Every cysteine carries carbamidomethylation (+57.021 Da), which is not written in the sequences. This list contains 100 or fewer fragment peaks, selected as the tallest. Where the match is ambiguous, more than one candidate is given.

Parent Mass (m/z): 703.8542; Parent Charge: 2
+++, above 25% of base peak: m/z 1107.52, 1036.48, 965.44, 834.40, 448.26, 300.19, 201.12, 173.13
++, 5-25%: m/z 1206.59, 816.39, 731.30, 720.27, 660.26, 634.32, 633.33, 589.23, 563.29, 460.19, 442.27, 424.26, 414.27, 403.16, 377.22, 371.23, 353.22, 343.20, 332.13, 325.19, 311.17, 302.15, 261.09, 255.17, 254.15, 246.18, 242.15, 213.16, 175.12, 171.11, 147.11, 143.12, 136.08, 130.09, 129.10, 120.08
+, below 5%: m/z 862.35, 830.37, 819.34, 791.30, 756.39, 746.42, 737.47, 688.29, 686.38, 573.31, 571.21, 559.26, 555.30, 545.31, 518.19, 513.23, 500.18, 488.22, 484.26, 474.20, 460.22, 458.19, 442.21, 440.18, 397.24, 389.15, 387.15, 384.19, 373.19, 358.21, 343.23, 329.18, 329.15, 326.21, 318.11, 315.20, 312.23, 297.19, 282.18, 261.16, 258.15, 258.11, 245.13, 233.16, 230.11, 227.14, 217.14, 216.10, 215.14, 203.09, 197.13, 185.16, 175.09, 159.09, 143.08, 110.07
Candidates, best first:
- SLVAAMEAADAMVK, probability 99%
PTMs: none | Elemental formula: C59H103N15O20S2 | Theoretical neutral mass: 1405.6945 Da | Error: -0.5 ppm | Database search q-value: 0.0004 | Measured neutral mass: 1405.694 Da | Stretches of unproven order: S1-L2, E7-A8
Peak labels: 129.10 y1-H2O; 130.09 y1-NH3; 143.08 internal AA; 143.12 internal VA-CO; 147.11 y1; 171.11 internal VA; 173.13 a2; 175.09 internal AM-CO; 185.16 internal LV-CO; 201.12 b2; 203.09 internal AM; 213.16 internal LV; 242.15 internal VAA; 246.18 y2; 258.11 internal AAD; 261.09 internal ME; 282.18 b3-H2O; 300.19 b3; 302.15 internal AMV; 318.11 internal DAM; 329.15 internal AADA; 332.13 internal AME; 343.23 a4; 353.22 b4-H2O; 371.23 b4; 373.19 internal VAAM; 377.22 y3; 387.15 internal EAAD; 389.15 internal ADAM; 403.16 internal AAME; 414.27 a5; 424.26 b5-H2O; 442.27 b5; 448.26 y4; 545.31 a6; 555.30 b6-H2O; 563.29 y5; 573.31 b6; 634.32 y6; 816.39 y8-H2O; 834.40 y8; 965.44 y9; 1036.48 y10; 1107.52 y11; 1206.59 y12

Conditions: Enzyme used for proteolysis: trypsin. Mass spectrometer: Orbitrap Exploris 480. Fragmentation method: HCD.